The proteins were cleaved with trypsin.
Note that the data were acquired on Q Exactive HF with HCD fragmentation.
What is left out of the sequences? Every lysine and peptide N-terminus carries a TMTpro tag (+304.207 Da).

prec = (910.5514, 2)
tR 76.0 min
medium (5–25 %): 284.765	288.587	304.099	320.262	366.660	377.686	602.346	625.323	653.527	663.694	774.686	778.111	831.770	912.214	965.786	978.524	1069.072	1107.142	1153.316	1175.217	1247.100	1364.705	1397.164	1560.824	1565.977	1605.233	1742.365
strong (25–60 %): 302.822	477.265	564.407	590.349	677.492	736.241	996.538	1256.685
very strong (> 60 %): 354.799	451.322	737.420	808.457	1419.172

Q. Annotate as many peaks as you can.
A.
451.322	y1
564.407	y2
677.492	y3
477.265	b2
590.349	b3
737.420	b4
808.457	b5
996.538	b7
1256.685	b9
978.524	b7-H2O

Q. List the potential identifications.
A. GDLFASTFLIK - near certain

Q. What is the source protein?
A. Rabankyrin-5 (Ankfy1, Q810B6), residues 300 to 310.

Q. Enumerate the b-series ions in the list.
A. b2, b3, b4, b5, b7 and b9.

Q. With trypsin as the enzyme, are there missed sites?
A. No missed sites.